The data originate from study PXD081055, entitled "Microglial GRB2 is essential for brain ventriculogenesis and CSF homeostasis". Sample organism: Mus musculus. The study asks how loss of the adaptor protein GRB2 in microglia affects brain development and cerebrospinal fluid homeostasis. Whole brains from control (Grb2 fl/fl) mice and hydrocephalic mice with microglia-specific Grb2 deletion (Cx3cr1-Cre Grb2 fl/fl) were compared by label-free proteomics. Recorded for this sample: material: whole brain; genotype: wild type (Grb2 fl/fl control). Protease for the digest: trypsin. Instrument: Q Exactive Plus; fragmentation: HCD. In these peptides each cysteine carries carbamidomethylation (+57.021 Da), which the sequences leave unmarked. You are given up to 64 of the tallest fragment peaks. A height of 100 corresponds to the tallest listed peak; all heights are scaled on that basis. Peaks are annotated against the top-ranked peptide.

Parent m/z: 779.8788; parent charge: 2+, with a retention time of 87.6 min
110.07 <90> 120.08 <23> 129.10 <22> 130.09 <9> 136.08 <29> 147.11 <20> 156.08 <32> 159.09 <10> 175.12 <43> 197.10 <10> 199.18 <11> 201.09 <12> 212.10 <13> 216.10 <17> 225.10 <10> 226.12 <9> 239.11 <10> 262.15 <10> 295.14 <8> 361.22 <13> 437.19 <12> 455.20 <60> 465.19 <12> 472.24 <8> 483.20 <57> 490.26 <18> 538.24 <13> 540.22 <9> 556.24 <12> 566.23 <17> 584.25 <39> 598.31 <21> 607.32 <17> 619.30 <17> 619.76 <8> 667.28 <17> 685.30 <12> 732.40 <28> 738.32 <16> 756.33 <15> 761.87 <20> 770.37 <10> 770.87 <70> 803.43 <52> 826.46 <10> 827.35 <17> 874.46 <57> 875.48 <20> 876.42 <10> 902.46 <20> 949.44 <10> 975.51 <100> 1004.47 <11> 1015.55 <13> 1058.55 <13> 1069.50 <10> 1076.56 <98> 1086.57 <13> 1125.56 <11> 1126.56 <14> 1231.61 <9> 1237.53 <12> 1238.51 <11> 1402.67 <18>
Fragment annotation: immonium H 110.07; immonium F 120.08; y(1) 175.12; SH-CO internal 197.10; SH internal 225.10; HT internal 239.11; y(2) 262.15; y(3) 361.22; a(4) 455.20; b(4)-H2O 465.19; b(4) 483.20; y(4) 490.26; b(5)-H2O 566.23; b(5) 584.25; y(11)-H2O++ 598.31; y(11)++ 607.32; y(5) 619.30; b(6)-H2O 667.28; b(6) 685.30; y(6) 732.40; b(7)-H2O 738.32; b(7) 756.33; precursor-H2O++ 770.87; y(7) 803.43; y(8) 874.46; y(9) 975.51; y(10)-H2O 1058.55; b(10) 1069.50; y(10) 1076.56
Ranked matches:
#1 (pyro)-QFSHTTAALEEVSR (confident)
PTMs: cyclisation to pyroglutamate on the N-terminus
Mass error: +0.5 ppm
Cleavages seen: 11 of 13
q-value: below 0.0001
Protein match: Reticulon-3 (Rtn3, Q9ES97)
Protein's organism: Mus musculus